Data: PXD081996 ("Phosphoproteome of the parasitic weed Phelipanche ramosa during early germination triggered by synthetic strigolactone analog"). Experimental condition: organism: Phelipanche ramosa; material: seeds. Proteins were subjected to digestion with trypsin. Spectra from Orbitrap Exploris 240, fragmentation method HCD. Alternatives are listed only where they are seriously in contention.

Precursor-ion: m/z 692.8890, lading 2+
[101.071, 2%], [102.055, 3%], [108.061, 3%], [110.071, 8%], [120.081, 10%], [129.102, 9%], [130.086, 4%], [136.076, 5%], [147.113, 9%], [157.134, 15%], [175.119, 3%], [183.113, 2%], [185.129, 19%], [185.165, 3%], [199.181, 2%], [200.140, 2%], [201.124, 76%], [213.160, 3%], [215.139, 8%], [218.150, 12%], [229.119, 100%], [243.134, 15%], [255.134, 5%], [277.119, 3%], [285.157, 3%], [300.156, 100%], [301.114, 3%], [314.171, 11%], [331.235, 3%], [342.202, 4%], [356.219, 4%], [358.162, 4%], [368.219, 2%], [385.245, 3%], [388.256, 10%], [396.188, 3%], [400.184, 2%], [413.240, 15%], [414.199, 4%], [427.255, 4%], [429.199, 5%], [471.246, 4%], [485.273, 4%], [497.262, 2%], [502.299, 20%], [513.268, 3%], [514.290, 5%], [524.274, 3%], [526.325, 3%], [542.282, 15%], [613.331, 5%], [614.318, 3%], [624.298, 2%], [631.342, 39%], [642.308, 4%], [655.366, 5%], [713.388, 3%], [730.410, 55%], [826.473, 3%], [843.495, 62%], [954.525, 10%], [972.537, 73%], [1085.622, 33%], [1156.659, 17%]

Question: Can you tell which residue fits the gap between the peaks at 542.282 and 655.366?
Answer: The residue mass of leucine or isoleucine (L/I) is 113.084, which matches the gap of 113.084.

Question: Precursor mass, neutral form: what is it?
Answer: Applying (m/z − 1.00728) × 2 yields 1383.763 Da.

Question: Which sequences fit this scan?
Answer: DLALELVENGLAK
Confidence: confident, 99%

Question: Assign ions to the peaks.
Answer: 147.113 (y(1)), 218.150 (y(2)), 331.235 (y(3)), 388.256 (y(4)), 502.299 (y(5)), 631.342 (y(6)), 730.410 (y(7)), 843.495 (y(8)), 972.537 (y(9)), 1085.622 (y(10)), 1156.659 (y(11)), 229.119 (b(2)), 300.156 (b(3)), 413.240 (b(4)), 542.282 (b(5)), 655.366 (b(6)), 129.102 (y(1)-H2O), 130.086 (y(1)-NH3), 200.140 (y(2)-H2O), 485.273 (y(5)-NH3), 613.331 (y(6)-H2O), 614.318 (y(6)-NH3), 713.388 (y(7)-NH3), 826.473 (y(8)-NH3), 954.525 (y(9)-H2O), 524.274 (b(5)-H2O), 201.124 (a(2)), 385.245 (a(4)), 514.290 (a(5)), 157.134 (int. LA-CO), 185.129 (int. LA), 185.165 (int. LV-CO), 213.160 (int. LV), 215.139 (int. LE-CO), 243.134 (int. LE), 285.157 (int. NGL), 301.114 (int. ENG), 314.171 (int. ALE), 342.202 (int. ELV), 356.219 (int. LEL), 400.184 (int. VENG), 414.199 (int. ENGL), 427.255 (int. LALE), 471.246 (int. ELVE), 102.055 (immonium E)

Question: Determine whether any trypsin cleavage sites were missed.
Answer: None.

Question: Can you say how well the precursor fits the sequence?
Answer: With a calculated m/z of 692.8877, the error comes to +1.8 ppm.

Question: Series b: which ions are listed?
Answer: b2, b3, b4, b5 and b6.

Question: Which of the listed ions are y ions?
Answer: y1, y2, y3, y4, y5, y6, y7, y8, y9, y10 and y11.